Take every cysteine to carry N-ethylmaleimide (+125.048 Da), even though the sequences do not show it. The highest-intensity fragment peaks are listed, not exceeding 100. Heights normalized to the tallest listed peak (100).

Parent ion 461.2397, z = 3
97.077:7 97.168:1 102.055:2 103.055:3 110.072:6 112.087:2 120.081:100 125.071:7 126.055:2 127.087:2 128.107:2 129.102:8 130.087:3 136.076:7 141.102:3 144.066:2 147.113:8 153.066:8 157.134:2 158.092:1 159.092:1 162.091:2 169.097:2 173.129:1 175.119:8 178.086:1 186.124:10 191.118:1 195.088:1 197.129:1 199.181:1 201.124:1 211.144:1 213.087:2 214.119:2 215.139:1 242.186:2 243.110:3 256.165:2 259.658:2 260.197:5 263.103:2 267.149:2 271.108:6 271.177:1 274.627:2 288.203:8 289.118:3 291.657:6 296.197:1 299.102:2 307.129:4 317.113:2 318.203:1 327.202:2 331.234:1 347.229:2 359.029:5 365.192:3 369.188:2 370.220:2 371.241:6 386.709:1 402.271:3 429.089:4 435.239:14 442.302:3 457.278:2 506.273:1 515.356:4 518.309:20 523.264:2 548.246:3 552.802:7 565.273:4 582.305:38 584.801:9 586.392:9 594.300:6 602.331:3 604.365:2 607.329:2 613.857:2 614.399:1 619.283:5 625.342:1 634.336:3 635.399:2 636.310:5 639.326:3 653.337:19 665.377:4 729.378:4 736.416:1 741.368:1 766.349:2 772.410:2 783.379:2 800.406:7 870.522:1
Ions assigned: {"112.087": "imm(R-NH3)", "120.081": "imm(F)", "158.092": "y1-NH3", "175.119": "y1", "186.124": "a2", "213.087": "internal PD", "214.119": "b2", "271.177": "y2-NH3", "288.203": "y2", "291.657": "b5 2+", "365.192": "y5 2+", "369.188": "internal RPD", "370.220": "b3", "371.241": "y3-CH4SO", "435.239": "y3", "518.309": "y4-CH4SO", "552.802": "y9-CH4SO 2+", "565.273": "b5-NH3", "582.305": "b5", "584.801": "y9 2+", "625.342": "a6", "634.336": "y10 2+", "636.310": "b6-NH3", "653.337": "b6", "665.377": "y5-CH4SO", "729.378": "y5", "736.416": "y6-CH4SO", "772.410": "a7", "783.379": "b7-NH3", "800.406": "b7"}
Interpretation: NVRPDAFFM[+15.9949]LR
Assignment confidence: 99%
PTMs: oxidation on M9 | Chemical formula: C62H96N18O16S | Theoretical neutral mass: 1380.6972 Da | Precursor error: +0.0 ppm | Bonds covered: 9 of 10 | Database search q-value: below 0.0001 | Protein: Integrator complex subunit 1 (IntS1, Q9W1C5) | Position in protein: 1545-1555 | Precursor neutral mass: 1380.697 Da

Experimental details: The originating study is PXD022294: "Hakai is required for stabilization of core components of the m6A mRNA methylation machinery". The sample analysed here came from Drosophila melanogaster. The sample: strain: S2R+; material: cells; genotype: control knockdown (lacZ dsRNA). Proteolysis was carried out with trypsin. MS instrument: Q Exactive Plus | fragmentation: HCD.